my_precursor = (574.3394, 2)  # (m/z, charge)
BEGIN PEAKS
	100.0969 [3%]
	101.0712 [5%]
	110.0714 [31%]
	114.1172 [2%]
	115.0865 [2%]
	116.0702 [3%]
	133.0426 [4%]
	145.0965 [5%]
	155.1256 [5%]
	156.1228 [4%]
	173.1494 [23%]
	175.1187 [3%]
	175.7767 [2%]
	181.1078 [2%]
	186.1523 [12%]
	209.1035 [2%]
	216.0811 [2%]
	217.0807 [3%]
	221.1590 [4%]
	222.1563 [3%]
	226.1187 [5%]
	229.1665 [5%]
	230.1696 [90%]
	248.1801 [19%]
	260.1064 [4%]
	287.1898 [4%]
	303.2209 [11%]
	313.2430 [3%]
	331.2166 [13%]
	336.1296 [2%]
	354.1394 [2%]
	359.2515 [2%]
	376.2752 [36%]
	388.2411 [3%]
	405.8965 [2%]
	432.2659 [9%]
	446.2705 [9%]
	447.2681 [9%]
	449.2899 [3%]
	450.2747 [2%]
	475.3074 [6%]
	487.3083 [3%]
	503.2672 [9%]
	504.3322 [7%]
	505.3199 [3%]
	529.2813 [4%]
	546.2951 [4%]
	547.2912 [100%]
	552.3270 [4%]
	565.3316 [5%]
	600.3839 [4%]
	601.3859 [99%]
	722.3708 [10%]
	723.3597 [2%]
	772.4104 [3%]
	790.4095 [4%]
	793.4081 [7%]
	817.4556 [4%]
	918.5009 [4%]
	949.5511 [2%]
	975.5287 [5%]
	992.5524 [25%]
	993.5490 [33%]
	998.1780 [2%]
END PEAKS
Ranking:
1) [TMT6plex]-TSEPAGK[TMT6plex] (80%)
What each peak is: y1 = 376.2752 | y3 = 504.3322 | y4 = 601.3859 | y6 = 817.4556 | b1 = 331.2166 | b3 = 547.2912 | y1-17 = 359.2515 | y3-17 = 487.3083 | b3-18 = 529.2813 | a1 = 303.2209 | parent-18^2 = 565.3316 | internal SE = 217.0807 | internal PAG = 226.1187 | intact tag = 230.1696

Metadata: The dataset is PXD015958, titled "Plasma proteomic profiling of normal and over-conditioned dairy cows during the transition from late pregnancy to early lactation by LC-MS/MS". The sample material stems from Bos taurus. The sample: strain: Holstein; material: blood plasma. The proteins were cleaved with trypsin. MS used: Q Exactive Plus.